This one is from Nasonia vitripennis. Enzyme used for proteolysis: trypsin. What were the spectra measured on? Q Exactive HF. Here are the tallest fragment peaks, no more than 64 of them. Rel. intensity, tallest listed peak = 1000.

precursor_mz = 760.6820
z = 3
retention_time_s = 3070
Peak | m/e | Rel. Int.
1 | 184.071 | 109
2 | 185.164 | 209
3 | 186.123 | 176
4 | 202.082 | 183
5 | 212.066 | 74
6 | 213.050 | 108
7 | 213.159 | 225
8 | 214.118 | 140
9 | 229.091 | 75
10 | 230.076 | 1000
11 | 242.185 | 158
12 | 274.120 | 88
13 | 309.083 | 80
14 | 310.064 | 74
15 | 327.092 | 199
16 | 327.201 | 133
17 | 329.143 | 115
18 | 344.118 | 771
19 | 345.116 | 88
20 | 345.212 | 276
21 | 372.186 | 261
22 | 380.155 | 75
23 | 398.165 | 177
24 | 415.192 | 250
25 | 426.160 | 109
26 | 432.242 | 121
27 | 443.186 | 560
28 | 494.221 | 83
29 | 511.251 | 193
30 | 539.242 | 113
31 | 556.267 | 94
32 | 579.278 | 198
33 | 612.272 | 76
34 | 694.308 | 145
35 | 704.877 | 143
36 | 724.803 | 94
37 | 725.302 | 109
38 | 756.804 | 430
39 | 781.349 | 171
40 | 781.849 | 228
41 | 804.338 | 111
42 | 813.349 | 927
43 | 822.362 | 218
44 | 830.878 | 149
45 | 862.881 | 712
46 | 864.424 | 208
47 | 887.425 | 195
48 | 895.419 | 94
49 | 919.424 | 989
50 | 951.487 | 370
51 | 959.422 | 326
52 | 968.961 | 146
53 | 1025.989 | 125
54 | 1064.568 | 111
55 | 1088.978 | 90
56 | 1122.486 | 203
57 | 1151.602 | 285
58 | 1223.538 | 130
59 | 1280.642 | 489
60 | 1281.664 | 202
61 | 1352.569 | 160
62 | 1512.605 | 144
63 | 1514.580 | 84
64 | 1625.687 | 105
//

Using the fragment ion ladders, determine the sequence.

Neutral mass 2279.024 Da (precursor m/z 760.6820, 3+).

From the C-terminus, the y series, with water plus one proton (19.018) as its origin:
y 345.212: +326.194 = residues left unassigned
y 432.242: +87.030 = S
y 579.278: +147.036 = M(+15.99)
y 694.308: +115.030 = D
y 822.362: +128.054 = Q
y 959.422: +137.060 = H
y 1122.486: +163.064 = Y
y 1223.538: +101.052 = T
y 1352.569: +129.031 = E
y 1512.605: +160.036 = C(+57.02)
y 1625.687: +113.082 = L/I
From: last y ion; to: whole peptide (MH+); difference: 654.34 = residues left unassigned

Beginning at a proton (1.007), read the b ions from the N-terminus:
b2 230.076: +229.069 = tentatively D + N, order unknown
b3 344.118: +114.042 = N
b4 443.186: +99.068 = V
b5 556.267: +113.081 = L/I

Joining the ladders at b 556.267 and y 1625.687: 99.08 = V

These singly charged ions give only part of the sequence: {229.069}NVLVLC(cam)ETYHQDM(ox)S{326.194}. Any L could be I.

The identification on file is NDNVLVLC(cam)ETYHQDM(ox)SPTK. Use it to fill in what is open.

ND accounts for the 229.069 gap (calc. 229.070).
PTK accounts for the 326.194 gap (calc. 326.195).
The peptide's calculated mass is 2279.020 Da.

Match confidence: 99%
Peak labels:
mz,ion
345.212,y3
432.242,y4
579.278,y5
694.308,y6
822.362,y7
959.422,y8
1122.486,y9
1223.538,y10
612.272,y10(2+)
1352.569,y11
1512.605,y12
756.804,y12(2+)
1625.687,y13
813.349,y13(2+)
862.881,y14(2+)
919.424,y15(2+)
968.961,y16(2+)
230.076,b2
344.118,b3
443.186,b4
556.267,b5
327.201,y3-H2O
895.419,y8-CH4SO
724.803,y12-CH4SO(2+)
781.349,y13-CH4SO(2+)
804.338,y13-H2O(2+)
830.878,y14-CH4SO(2+)
887.425,y15-CH4SO(2+)
212.066,b2-H2O
213.050,b2-NH3
327.092,b3-NH3
426.160,b4-NH3
539.242,b5-NH3
202.082,a2
415.192,a4
185.164,int(VL-CO)
186.123,int(NV-CO)
213.159,int(VL)
214.118,int(NV)
274.120,int(LC(cam))
329.143,int(DNV)
725.302,y12-CH4SO(2+) M+1
781.849,y13-CH4SO(2+) M+1